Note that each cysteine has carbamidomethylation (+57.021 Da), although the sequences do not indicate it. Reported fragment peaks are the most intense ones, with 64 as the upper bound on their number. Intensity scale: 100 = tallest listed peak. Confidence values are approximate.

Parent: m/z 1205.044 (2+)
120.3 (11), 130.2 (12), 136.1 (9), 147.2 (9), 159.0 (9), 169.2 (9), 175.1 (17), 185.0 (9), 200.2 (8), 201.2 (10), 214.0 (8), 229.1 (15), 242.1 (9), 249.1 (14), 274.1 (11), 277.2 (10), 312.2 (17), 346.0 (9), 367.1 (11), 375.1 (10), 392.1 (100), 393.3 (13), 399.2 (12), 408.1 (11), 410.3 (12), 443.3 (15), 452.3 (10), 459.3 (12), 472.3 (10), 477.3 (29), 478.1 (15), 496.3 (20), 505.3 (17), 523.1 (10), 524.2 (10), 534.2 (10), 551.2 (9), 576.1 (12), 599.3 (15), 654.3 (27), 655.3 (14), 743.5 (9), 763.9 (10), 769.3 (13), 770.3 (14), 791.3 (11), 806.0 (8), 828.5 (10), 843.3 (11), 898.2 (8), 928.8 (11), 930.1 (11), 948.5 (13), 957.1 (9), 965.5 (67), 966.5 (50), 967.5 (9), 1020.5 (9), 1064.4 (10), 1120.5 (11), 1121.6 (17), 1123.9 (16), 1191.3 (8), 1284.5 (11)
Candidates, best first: {"FEDIVMDSSTYGVPVDSAEGYK": "confident, 99%"}
Mods: none | Chemical formula: C106H157N23O39S | Theoretical neutral mass: 2408.0730 Da | Share of listed intensity explained: 48% | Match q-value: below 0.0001 | Stretches of unproven order: F1-E2, V5-T10, P14-V15, S17-A18, G20-Y21
Peak identities: 392.1 -> b3; 965.5 -> y9; 966.5 -> y9 isotope; 477.3 -> a4; 654.3 -> y6; 496.3 -> y4; 505.3 -> b4; 1121.6 -> y11; 249.1 -> a2; 655.3 -> y6 isotope; 948.5 -> y9-NH3; 393.3 -> b3 isotope; 769.3 -> y7; 1284.5 -> y12; 367.1 -> y3; 277.2 -> b2; 1064.4 -> y10; 147.2 -> y1; 136.1 -> Imm-Y

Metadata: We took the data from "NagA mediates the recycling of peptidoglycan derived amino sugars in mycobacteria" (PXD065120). Organism: Mycolicibacterium smegmatis. Conditions of this sample: material: whole cells; medium: Middlebrook 7H9; time: mid-exponential phase (OD600 0.8); genotype: wild type. The proteins were cleaved with trypsin. The mass spectrometer was Orbitrap Fusion. Fragments were measured at unit resolution, so match them within 0.5 m/z.